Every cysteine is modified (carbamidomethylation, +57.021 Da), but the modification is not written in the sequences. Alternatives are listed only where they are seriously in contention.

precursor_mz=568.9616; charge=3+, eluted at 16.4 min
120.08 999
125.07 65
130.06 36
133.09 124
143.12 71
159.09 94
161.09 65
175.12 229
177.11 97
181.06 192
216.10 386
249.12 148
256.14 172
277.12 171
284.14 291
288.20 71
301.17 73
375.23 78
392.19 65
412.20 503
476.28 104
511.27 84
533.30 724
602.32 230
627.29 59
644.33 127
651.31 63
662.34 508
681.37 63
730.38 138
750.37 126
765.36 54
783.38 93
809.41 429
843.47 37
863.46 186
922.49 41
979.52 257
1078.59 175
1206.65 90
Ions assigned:
175.12	y1
288.20	y2
375.23	y3
476.28	y4
533.30	y5
662.34	y6
809.41	y7
922.49	y8
979.52	y9
1078.59	y10
1206.65	y11
216.10	b2
627.29	b5
783.38	b7
644.33	y6-H2O
765.36	b7-H2O
249.12	internal FE-CO
256.14	internal PW-CO
277.12	internal FE
284.14	internal PW
412.20	internal QPW
511.27	internal PWQV
681.37	internal PWQVGL
120.08	immonium F
159.09	immonium W
Peptide call: SQPWQVGLFEGTSLR
Assignment confidence: 0.99
Lower-ranked matches: none
Mods: none
Elemental formula: C77H117N21O23
Monoisotopic mass: 1703.8631 Da
Mass error: -0.1 ppm
Share of listed intensity explained: 79%
From protein: Kallikrein-12 (KLK12, Q9UKR0)
Taxon: Homo sapiens
Order not shown by the fragments: S1-Q2, P3-W4

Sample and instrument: The origin of the sample is Homo sapiens. Ions fragmented via HCD.